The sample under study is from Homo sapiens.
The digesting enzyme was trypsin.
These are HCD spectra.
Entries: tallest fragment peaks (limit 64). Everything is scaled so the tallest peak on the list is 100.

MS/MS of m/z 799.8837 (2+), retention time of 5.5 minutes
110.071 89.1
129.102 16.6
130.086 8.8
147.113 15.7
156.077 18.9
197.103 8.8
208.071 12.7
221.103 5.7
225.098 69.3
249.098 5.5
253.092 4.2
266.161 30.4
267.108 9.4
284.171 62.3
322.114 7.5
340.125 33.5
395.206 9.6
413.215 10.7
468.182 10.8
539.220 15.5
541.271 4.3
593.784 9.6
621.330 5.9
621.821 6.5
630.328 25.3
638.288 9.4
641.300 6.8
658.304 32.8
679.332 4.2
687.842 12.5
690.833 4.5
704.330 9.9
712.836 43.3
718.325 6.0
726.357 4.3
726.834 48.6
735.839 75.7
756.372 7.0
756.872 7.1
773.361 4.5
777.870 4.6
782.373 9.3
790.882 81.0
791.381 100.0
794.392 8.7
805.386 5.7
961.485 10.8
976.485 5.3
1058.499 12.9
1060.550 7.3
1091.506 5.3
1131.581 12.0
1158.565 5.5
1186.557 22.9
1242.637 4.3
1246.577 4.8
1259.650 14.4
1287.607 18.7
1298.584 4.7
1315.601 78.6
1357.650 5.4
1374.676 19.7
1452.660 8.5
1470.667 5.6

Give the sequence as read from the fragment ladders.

With m/z 799.8837 and charge 2+, the precursor has a neutral mass of 1597.753 Da.

The y series goes from the C-terminus, and its starting value is water plus a proton (19.018):
y1 147.113: +128.095 = K
y2 284.171: +137.058 = H
y3 413.215: +129.044 = E
y4 541.271: +128.056 = Q
y5 704.330: +163.059 = Y
y6 805.386: +101.056 = T
y7 961.485: +156.099 = R
y8 1060.550: +99.065 = V
y9 1131.581: +71.031 = A
y10 1259.650: +128.069 = Q
y11 1374.676: +115.026 = D
From the end of the y ladder to the whole peptide (MH+): 224.08 = a gap, perhaps H + S

Reading from the N-terminal end, the b series starts at a proton (1.007):
b2 225.098: +224.091 = a gap, perhaps H + S
b3 340.125: +115.027 = D
b4 468.182: +128.057 = Q
b5 539.220: +71.038 = A
b6 638.288: +99.068 = V
b7 794.392: +156.104 = R
b9 1058.499: +264.107 = a gap, perhaps T + Y
b10 1186.557: +128.058 = Q
b11 1315.601: +129.044 = E
b12 1452.660: +137.059 = H
Spacing between the final b ion and MH+ minus water: 128.09 = K

Putting the steps together: [gap 224.091]DQAVRTYQEHK. This is not a full sequence.

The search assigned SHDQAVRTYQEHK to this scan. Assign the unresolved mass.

224.091: SH, 224.091 by calculation
The whole peptide comes to 1597.760 Da, against 1597.753 measured.

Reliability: 99%
Peak identities: 110.07 = immonium H, 129.10 = y1-18, 130.09 = y1-17, 147.11 = y1, 197.10 = a2, 225.10 = b2, 249.10 = internal-EH-18, 253.09 = internal-HD, 266.16 = y2-18, 267.11 = internal-EH, 284.17 = y2, 322.11 = b3-18, 340.13 = b3, 395.21 = y3-18, 413.22 = y3, 468.18 = b4, 539.22 = b5, 541.27 = y4, 593.78 = b10^2+, 630.33 = y10^2+, 638.29 = b6, 658.30 = b11^2+, 679.33 = y11-17^2+, 687.84 = y11^2+, 704.33 = y5, 718.33 = b12-17^2+, 726.83 = b12^2+, 756.37 = y12^2+, 756.87 = y12^2+ iso1, 790.88 = precursor-18^2+, 791.38 = precursor-17^2+, 794.39 = b7, 805.39 = y6, 961.49 = y7, 1058.50 = b9, 1060.55 = y8, 1131.58 = y9, 1158.57 = a10, 1186.56 = b10, 1259.65 = y10, 1287.61 = a11, 1298.58 = b11-17, 1315.60 = b11, 1357.65 = y11-17, 1374.68 = y11, 1452.66 = b12